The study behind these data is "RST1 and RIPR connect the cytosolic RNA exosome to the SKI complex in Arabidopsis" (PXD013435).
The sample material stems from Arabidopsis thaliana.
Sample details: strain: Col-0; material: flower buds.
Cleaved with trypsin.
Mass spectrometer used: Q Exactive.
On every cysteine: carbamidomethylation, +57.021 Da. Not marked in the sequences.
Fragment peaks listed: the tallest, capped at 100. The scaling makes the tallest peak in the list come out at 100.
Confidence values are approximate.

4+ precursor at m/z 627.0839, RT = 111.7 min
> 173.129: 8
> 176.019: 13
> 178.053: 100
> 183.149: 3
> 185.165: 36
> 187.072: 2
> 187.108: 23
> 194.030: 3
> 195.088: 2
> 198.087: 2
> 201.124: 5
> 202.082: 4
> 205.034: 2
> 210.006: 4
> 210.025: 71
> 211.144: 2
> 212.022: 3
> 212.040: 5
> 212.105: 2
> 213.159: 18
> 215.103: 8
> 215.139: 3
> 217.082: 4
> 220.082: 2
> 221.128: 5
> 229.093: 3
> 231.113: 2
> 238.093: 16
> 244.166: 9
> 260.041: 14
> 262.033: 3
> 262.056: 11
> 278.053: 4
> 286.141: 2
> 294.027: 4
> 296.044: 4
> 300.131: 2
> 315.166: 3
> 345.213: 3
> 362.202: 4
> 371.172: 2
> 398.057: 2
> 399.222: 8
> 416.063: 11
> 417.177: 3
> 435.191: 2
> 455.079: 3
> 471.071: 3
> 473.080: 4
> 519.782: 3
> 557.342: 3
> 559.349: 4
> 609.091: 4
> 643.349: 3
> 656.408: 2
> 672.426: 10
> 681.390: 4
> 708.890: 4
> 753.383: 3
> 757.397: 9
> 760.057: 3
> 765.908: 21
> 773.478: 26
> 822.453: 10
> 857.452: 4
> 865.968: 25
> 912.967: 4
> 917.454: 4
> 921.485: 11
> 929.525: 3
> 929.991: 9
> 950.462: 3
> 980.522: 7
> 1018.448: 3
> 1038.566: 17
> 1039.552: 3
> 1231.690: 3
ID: LVADFTQSLNNAEEEKKLLSQK 0.90
PTMs: none | Chemical formula: C109H181N29O38 | Explained intensity: 26% | Bond coverage: 10 of 21 | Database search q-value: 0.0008
Marked peaks:
362.202 → y3
1231.690 → y10
708.890 → y12++
765.908 → y13++
822.453 → y14++
865.968 → y15++
929.991 → y16++
980.522 → y17++
213.159 → b2
399.222 → b4
643.349 → y11-NH3++
857.452 → y15-NH3++
921.485 → y16-NH3++
185.165 → a2
286.141 → int(VAD)
300.131 → int(NNA)
315.166 → int(SLN)
435.191 → int(ADFT)